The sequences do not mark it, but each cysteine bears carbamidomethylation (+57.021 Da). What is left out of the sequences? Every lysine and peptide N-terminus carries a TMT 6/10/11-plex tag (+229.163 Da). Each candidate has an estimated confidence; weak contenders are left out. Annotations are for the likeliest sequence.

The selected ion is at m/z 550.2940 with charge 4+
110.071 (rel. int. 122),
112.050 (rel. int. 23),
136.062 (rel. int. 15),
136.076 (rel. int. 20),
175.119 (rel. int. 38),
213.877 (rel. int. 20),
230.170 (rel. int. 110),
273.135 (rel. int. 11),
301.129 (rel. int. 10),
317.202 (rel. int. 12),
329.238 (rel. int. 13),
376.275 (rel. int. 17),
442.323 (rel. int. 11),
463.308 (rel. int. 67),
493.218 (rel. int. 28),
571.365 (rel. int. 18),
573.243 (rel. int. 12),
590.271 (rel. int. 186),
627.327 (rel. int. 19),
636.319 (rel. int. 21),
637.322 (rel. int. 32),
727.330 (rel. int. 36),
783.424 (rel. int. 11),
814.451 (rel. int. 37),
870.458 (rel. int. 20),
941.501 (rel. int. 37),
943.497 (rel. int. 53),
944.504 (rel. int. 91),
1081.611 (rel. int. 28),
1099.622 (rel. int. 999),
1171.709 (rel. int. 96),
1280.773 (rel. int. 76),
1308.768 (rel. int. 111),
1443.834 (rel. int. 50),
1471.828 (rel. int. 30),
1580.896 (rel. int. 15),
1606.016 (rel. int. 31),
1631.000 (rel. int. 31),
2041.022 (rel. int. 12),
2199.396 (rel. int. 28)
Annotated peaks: 110.071 -> imm. H; 136.076 -> imm. Y; 175.119 -> y1; 230.170 -> whole tag; 329.238 -> b1; 442.323 -> b2; 493.218 -> y4; 571.365 -> b3; 573.243 -> y5-NH3; 590.271 -> y5; 727.330 -> y6; 814.451 -> b6; 1171.709 -> b7; 1280.773 -> a8; 1308.768 -> b8; 1443.834 -> a9; 1471.828 -> b9
Top hit: VLEAGDKHYHPSCAR
Confidence in the match: 99%
Mods: only the fixed ones
Elemental formula: C90[13C]8H154N26[15N]2O27S
Precursor mass error: +0.0 ppm
Share of listed intensity explained: 38%
Bond coverage: 10 of 14
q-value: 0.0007
Protein match: Actin-binding LIM protein 1 (ABLIM1, O14639)
Position in protein: 296-310
Taxon: Homo sapiens
Precursor neutral mass: 2197.147 Da
Order not fixed by the main ion series: A4-D6, S12-A14

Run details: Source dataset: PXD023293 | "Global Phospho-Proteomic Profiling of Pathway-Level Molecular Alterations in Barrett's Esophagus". The biological source of the sample is Homo sapiens. Sample conditions: material: esophageal biopsy; multiplexed: Barrett's esophagus, paired adjacent normal and non-Barrett's control biopsies. Protein digestion was performed with trypsin. The mass spectrometer was Q Exactive HF-X. The peak lists were processed by MaxQuant, which moves fragments of known charge to their 1+ m/z.